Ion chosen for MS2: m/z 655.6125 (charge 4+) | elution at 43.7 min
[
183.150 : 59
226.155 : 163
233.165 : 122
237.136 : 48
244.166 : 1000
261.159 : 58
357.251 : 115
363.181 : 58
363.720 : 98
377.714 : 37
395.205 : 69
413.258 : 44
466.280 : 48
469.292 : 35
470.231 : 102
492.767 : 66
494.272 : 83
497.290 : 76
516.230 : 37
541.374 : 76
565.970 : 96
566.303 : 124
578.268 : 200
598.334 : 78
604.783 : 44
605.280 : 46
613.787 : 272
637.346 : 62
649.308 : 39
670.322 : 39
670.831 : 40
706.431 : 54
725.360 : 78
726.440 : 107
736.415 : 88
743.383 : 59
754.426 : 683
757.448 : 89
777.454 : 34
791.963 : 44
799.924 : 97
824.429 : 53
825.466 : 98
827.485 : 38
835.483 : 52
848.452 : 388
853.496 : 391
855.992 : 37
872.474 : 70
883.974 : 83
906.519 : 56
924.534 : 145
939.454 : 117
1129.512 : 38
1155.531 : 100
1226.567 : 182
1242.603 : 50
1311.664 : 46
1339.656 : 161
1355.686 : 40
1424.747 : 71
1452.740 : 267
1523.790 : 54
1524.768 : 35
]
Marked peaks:
m/z 244.166: y2+ +PK
m/z 357.251: y3+ +I
m/z 541.374: y5+ +AI
m/z 757.448: y7+ +TD
m/z 872.474: y8+ +D
m/z 743.383: y13++
m/z 799.924: y14++ +L
m/z 848.452: y15++ +P
m/z 565.970: y15+++
m/z 883.974: y16++ +A
m/z 261.159: b2+ +FI
m/z 497.290: b4+ +VH
m/z 598.334: b5+ +T
m/z 754.426: b7+ +GV
m/z 377.714: b7++
m/z 853.496: b8+ +V
m/z 924.534: b9+ +A
m/z 226.155: y2-H2O+
m/z 637.346: b6-H2O+
m/z 736.415: b7-H2O+
m/z 835.483: b8-H2O+
m/z 906.519: b9-H2O+
m/z 233.165: a2+
m/z 469.292: a4+
m/z 237.136: int VH
m/z 395.205: int VHTG
m/z 725.360: int PLDREN
m/z 566.303: y15+++ 13C
ID: FIVHTGVVAPLDRENVDTDAIIPK - very high, 99%
Theoretical neutral mass: 2618.4068 Da
Intensity explained: 60%
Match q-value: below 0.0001
Observed mass: 2618.421 Da
Residues the ladder does not order: F1-I2, V3-H4, G6-V7, D12-V16, T18-D19, A20-I21, P23-K24

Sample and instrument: Material from Burkholderia sp. H5.7(2011) was analysed. Recorded for this sample: strain: SRS-46; genome: SAMN08567954; material: cells; treatment: untreated (no uranium); dose: 0 µM uranium; time: 1 day; medium: 4 M medium with 0.04% yeast extract. The proteins were cleaved with trypsin. The instrument in this experiment was Q Exactive.